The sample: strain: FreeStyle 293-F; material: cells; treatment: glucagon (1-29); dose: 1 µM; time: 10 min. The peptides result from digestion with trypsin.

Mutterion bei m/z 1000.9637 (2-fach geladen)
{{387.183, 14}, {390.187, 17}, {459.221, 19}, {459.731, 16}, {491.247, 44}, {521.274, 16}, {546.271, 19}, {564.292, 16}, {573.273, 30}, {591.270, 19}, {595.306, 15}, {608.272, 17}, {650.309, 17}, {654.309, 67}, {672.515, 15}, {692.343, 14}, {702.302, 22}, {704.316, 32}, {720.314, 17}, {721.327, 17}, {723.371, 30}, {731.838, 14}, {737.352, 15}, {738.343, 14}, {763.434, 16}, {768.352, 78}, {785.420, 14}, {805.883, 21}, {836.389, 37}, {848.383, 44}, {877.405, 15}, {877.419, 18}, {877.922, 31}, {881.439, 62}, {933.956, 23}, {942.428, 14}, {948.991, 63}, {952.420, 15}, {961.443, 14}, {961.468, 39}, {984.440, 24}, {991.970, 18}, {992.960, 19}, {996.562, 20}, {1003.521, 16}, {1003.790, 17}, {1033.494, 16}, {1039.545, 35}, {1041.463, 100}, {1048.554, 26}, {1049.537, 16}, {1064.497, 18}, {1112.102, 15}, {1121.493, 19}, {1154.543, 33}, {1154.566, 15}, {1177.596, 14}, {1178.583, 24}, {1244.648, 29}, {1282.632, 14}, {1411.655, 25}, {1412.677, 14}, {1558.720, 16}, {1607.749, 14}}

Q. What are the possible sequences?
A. QLNSFEQLC[+57.0215]INYTNEK
Assignment confidence: strong
Lower-ranked matches: none found

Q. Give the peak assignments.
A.
y(4)	491.247
b(5)-NH3	573.273
y(5)	654.309
b(6)-NH3	702.302
y(6)	768.352
y(7)	881.439
parent-H2O^2	991.970
y(8)	1041.463
y(9)	1154.543
y(11)	1411.655
y(12)	1558.720

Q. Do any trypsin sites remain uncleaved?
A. No.